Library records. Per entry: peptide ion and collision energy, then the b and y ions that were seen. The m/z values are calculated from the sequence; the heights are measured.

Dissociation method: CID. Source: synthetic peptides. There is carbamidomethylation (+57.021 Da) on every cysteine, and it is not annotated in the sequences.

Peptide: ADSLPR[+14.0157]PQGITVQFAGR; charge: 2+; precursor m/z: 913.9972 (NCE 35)
820.965 = 1.00 [y15(2+)];
1173.637 = 0.12 [y11];
891.505 = 0.04 [y8];
720.907 = 0.03 [y13(2+)];
578.305 = 0.02 [y5];
778.421 = 0.02 [y7];
948.526 = 0.02 [y9];
1249.690 = 0.02 [b12];
587.322 = 0.01 [y11(2+)];
777.449 = 0.01 [y14(2+)];
1049.574 = 0.01 [b10];
1377.749 = 0.01 [b13];
1652.875 = 0.01 [b16]

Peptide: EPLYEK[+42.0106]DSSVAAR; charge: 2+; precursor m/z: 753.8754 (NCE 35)
875.458 = 1.00 [y8];
705.353 = 0.91 [y7];
1004.501 = 0.89 [y9];
584.286 = 0.59 [y10(2+)];
317.193 = 0.54 [y3];
590.326 = 0.41 [y6];
640.828 = 0.34 [y11(2+)];
503.294 = 0.30 [y5];
416.262 = 0.21 [y4];
1167.564 = 0.20 [y10];
246.156 = 0.15 [y2];
631.301 = 0.11 [b11(2+)];
689.354 = 0.05 [y12(2+)];
917.425 = 0.05 [b7];
502.754 = 0.04 [y9(2+)];
632.293 = 0.04 [b5];
802.398 = 0.03 [b6];
1190.558 = 0.03 [b10];
1280.648 = 0.03 [y11];
1332.632 = 0.03 [b12];
595.782 = 0.02 [b10(2+)];
1091.489 = 0.02 [b9];
1261.595 = 0.02 [b11]

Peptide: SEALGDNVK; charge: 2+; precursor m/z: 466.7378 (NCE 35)
716.394 = 1.00 [y7];
532.273 = 0.94 [y5];
217.082 = 0.60 [b2];
288.119 = 0.44 [b3];
401.203 = 0.41 [b4];
645.357 = 0.38 [y6];
458.225 = 0.27 [b5];
475.251 = 0.07 [y4];
358.701 = 0.06 [y7(2+)];
786.363 = 0.04 [b8];
360.224 = 0.03 [y3];
423.222 = 0.03 [y8(2+)];
147.113 = 0.02 [y1];
573.251 = 0.02 [b6]